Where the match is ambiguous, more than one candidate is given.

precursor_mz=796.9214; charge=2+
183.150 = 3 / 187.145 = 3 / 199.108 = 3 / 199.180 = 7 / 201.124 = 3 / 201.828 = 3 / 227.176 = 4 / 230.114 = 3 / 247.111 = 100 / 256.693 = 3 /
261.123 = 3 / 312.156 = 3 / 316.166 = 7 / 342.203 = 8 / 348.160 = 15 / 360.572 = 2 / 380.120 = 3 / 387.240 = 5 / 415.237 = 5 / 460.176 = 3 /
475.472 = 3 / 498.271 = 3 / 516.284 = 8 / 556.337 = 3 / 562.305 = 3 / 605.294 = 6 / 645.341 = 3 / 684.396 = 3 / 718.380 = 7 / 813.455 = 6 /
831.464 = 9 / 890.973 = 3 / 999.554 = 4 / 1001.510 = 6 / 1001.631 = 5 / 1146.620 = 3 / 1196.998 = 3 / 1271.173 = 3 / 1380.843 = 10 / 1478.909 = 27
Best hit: LIDLTQFPAFVTPM (99%)
Bond coverage: 9 of 13 | Organism: Saccharomyces cerevisiae
Annotation:
int TP 199.11
a2 199.18
int VT 201.12
b2 227.18
int TQ 230.11
y2 247.11
int FPA 316.17
b3 342.20
y3 348.16
int PAFV 415.24
int PAFVT 516.28
b5 556.34
b6 684.40
b7-H2O 813.46
b7 831.46
b9 999.55
b10 1146.62

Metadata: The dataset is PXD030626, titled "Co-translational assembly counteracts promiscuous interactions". Source species: Saccharomyces cerevisiae. Digestion: trypsin. The measurements were made on Orbitrap Fusion Lumos. Note that fragments of known charge are reported as if singly charged.